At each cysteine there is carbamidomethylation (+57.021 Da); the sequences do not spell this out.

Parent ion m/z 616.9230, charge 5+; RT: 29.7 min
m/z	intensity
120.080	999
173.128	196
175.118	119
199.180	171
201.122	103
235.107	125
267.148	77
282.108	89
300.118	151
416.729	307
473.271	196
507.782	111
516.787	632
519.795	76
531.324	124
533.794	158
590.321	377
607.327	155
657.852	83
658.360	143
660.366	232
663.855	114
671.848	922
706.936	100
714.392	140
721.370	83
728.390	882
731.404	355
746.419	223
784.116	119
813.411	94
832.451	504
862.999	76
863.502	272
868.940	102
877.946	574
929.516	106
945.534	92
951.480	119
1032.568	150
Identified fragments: 120.08 immonium F | 173.13 int(SL-CO) | 175.12 y1 | 201.12 int(SL) | 235.11 int(FS) | 282.11 int(PSD-H2O) | 300.12 int(PSD) | 416.73 y7^2+ | 473.27 y8^2+ | 507.78 y9-H2O^2+ | 516.79 y9^2+ | 531.32 y4 | 533.79 b10^2+ | 590.32 y10^2+ | 607.33 b11^2+ | 658.36 b6 | 660.37 y5 | 663.86 y11^2+ | 671.85 b12^2+ | 721.37 y12^2+ | 728.39 b13^2+ | 731.40 y6 | 813.41 y14^2+ | 832.45 y7 | 868.94 b16-H2O^2+ | 877.95 b16^2+ | 929.52 b9 | 945.53 y8 | 951.48 b17^2+ | 1032.57 y9
Peptide candidates:
- VFRPSALASHFELPSDFFSLTAEEVKR [99%]
Modified residues: none; Elemental formula: C142H214N36O41; Theoretical neutral mass: 3079.5767 Da; Cleavages seen: 16 of 26; Protein: UBX domain-containing protein 6 (Ubxn6, Q99PL6); Residues: 276-302; Organism: Mus musculus; Neutral mass: 3079.579 Da; Stretches of unproven order: V1-A6, L7-S9, P14-S15, E24-K26

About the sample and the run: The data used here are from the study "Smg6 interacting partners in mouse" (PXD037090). Taxon: Mus musculus. Recorded for this sample: material: chromatoid body from testis; genotype: control (Smg6 floxed, Ngn3-Cre negative); extract: DDX4 immunoprecipitation (chromatoid body isolation). Protease for the digest: trypsin. Instrument: LTQ Orbitrap Elite, HCD.